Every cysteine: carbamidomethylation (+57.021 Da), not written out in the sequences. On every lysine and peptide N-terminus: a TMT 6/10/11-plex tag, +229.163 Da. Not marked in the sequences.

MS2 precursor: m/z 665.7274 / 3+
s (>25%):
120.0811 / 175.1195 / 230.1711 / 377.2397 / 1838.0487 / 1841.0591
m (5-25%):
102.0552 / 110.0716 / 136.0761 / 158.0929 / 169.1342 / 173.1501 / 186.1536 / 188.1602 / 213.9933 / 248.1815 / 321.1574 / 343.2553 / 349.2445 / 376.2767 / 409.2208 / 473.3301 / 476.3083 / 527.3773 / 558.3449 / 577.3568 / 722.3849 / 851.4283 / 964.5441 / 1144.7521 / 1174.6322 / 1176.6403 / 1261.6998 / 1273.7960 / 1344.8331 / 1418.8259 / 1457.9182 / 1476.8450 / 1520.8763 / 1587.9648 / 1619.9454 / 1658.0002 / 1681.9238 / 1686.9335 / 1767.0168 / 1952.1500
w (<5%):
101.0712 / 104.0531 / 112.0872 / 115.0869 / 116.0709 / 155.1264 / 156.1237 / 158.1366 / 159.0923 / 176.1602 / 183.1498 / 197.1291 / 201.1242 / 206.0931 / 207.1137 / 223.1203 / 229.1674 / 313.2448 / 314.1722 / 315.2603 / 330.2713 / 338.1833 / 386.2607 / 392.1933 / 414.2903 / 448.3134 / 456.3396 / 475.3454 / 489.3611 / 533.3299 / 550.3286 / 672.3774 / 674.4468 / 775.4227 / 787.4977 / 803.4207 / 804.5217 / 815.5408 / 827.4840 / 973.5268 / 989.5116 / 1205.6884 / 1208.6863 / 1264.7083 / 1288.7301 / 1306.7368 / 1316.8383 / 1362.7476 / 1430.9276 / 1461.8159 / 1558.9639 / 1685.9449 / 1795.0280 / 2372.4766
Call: FVTPLKEALEAYR
Confidence: firm
Alternative assignments: none
Modifications: only the fixed ones
Chemical formula: C88[13C]8H153N19[15N]2O24
Residues whose order the peaks leave open: P4-L5
Identified fragments: y1 = 175.1195, y2 = 338.1833, y3 = 409.2208, y6 = 722.3849, y7 = 851.4283, y8 = 1208.6863, y10 = 1418.8259, b1 = 377.2397, b2 = 476.3083, b3 = 577.3568, b5 = 787.4977, b6 = 1144.7521, b7 = 1273.7960, b8 = 1344.8331, b9 = 1457.9182, b11 = 1658.0002, y1-17 = 158.0929, y2-17 = 321.1574, y3-17 = 392.1933, a1 = 349.2445, a2 = 448.3134, a8 = 1316.8383, int EAL = 314.1722, int KEA = 558.3449, Imm-E = 102.0552, Imm-R-17 = 112.0872, Imm-F = 120.0811, Imm-Y = 136.0761, tag ion = 230.1711

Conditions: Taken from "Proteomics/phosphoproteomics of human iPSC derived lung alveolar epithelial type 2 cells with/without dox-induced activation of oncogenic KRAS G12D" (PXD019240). Sampled organism(s): Homo sapiens. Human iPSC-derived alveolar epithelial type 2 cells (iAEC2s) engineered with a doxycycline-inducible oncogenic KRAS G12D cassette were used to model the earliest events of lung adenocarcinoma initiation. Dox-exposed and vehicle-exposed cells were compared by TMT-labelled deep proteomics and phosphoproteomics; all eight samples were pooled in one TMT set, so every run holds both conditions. Digested with trypsin. Source instrument: Q Exactive HF-X. Peaks come from MaxQuant's processed lists, in which most multiply charged fragments are given as 1+.